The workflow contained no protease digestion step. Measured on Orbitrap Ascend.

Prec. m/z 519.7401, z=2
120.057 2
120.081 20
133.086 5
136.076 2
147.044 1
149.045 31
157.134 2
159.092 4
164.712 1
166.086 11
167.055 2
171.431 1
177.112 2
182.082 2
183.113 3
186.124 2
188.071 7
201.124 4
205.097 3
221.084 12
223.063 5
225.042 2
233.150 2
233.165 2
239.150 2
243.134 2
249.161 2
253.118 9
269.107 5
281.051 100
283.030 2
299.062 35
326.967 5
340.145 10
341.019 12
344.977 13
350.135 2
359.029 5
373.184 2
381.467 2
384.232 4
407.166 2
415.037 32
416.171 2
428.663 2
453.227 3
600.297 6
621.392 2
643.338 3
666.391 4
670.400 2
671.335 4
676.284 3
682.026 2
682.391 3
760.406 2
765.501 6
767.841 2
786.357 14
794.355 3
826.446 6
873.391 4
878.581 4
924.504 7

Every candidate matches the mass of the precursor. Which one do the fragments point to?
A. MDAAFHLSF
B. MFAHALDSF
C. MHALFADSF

Candidate C. b and y ions matched: 4 for A, 5 for B and 9 for C.

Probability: 99%
Peaks accounted for:
y1: 166.086
y2: 253.118
b2: 269.107
b3: 340.145
b4: 453.227
b5: 600.297
b6: 671.335
b7: 786.357
b8: 873.391
y3-18: 350.135
a6: 643.338
immonium F: 120.081